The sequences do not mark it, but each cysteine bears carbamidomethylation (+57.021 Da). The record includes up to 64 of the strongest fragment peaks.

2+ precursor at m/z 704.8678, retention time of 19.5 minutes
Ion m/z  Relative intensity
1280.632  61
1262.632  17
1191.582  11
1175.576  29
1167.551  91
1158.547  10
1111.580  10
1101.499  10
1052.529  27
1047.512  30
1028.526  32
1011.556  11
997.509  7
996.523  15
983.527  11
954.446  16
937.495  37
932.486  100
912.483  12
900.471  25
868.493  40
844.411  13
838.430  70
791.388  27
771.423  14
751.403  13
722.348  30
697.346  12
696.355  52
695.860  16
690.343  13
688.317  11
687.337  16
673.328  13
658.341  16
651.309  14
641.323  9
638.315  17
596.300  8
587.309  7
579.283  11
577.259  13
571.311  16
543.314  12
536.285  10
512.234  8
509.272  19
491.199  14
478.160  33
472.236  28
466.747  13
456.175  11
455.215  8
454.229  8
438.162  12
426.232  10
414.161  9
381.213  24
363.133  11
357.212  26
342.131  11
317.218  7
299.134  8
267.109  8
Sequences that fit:
1. KLDDVSLEQYAK, 0.99
Elemental formula: C62H101N15O22
Calculated monoisotopic mass: 1407.7246 Da
Mass error: -2.5 ppm
Bonds covered: 11 of 11
From protein: DSBA-like thioredoxin domain protein (MXAN_3206, Q1D7G6)
Position in protein: 43-54
Residues whose order the peaks leave open: none
Peaks accounted for: 381.213 (y3); 509.272 (y4); 638.315 (y5); 751.403 (y6); 838.430 (y7); 937.495 (y8); 1052.529 (y9); 1167.551 (y10); 1280.632 (y11); 357.212 (b3); 472.236 (b4); 571.311 (b5); 658.341 (b6); 771.423 (b7); 900.471 (b8); 1028.526 (b9); 1191.582 (b10); 596.300 (b10(2+)); 1262.632 (b11); 454.229 (b4-H2O); 455.215 (b4-NH3); 641.323 (b6-NH3); 543.314 (a5); 695.860 (precursor-H2O(2+)); 696.355 (precursor-NH3(2+))
Probably co-isolated: SM[+15.9949]QDPIADM[+15.9949]LTR (2+, m/z 705.33): 363.133 (b3); 478.160 (b4); 536.285 (y4); 651.309 (y5); 722.348 (y6); 932.486 (y8); 1047.512 (y9); 1175.576 (y10)

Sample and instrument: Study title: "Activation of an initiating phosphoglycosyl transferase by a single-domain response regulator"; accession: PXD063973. The biological source of the sample is Myxococcus xanthus DK 1622. Sample details: strain: DK1622 background; material: cells. The digesting enzyme was trypsin. These are HCD spectra acquired on Orbitrap Exploris 480.